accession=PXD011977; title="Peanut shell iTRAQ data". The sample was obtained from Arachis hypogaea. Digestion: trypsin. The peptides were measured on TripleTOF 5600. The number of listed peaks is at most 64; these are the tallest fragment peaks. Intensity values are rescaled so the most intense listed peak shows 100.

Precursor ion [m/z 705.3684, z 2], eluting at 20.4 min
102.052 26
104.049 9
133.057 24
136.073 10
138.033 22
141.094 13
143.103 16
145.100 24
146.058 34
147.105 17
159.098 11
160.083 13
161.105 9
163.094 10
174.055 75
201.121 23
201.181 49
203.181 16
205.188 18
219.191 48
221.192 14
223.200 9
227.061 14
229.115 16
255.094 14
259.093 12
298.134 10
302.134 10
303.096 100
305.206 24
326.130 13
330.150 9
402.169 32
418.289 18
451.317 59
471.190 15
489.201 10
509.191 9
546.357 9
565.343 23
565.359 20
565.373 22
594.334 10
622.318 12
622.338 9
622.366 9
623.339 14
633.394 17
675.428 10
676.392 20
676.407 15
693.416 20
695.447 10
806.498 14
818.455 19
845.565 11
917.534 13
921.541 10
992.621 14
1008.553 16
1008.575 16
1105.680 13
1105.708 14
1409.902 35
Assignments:
451.317 → y_1 +K[+304.2054]
565.359 → y_2 +N
693.416 → y_3 +Q
806.498 → y_4 +L
921.541 → y_5 +D
1008.553 → y_6 +S
174.055 → b_1 +[+42.0106]-M
303.096 → b_2 +E
402.169 → b_3 +V
489.201 → b_4 +S
676.392 → y_3-NH3
471.190 → b_4-H2O
302.134 → internal VSD
Sequence: [+42.0106]-MEVSDLQNK[+304.2054]
Confidence in the match: almost certain, 99%
Modifications: acetylation on the N-terminus and an iTRAQ 8-plex tag on K9 | Formula: C52[13C]7H100N15[15N]O21S | Precursor mass error: +3.4 ppm | Bond coverage: 8 of 8 | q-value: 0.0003 | Residues whose order the peaks leave open: none